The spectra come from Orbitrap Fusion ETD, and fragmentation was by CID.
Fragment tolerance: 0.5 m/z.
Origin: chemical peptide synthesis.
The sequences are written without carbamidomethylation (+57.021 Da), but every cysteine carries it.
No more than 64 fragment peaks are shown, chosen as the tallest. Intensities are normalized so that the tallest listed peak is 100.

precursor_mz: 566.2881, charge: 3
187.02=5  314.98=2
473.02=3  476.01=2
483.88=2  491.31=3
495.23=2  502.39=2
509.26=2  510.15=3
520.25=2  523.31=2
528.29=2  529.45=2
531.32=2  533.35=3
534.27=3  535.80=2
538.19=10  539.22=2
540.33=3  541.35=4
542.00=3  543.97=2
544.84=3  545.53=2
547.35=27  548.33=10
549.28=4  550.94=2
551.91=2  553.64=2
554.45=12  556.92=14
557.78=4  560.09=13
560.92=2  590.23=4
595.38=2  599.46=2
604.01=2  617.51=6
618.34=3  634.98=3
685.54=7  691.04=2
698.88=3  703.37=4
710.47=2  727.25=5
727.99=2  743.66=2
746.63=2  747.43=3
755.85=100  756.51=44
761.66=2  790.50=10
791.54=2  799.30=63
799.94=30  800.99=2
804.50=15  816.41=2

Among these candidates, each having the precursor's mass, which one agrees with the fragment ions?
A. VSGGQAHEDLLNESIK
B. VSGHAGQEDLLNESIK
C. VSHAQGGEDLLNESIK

VSGGQAHEDLLNESIK, listed as A. b and y ions matched in the spectrum: 12 for A, 10 for B and 9 for C.

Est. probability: 0.99
Annotation:
187.02 b2
554.45 b11(2+)
590.23 y5
634.98 y11(2+)
698.88 y12(2+)
703.37 y6
755.85 y14(2+)
790.50 y15-H2O(2+)
799.30 y15(2+)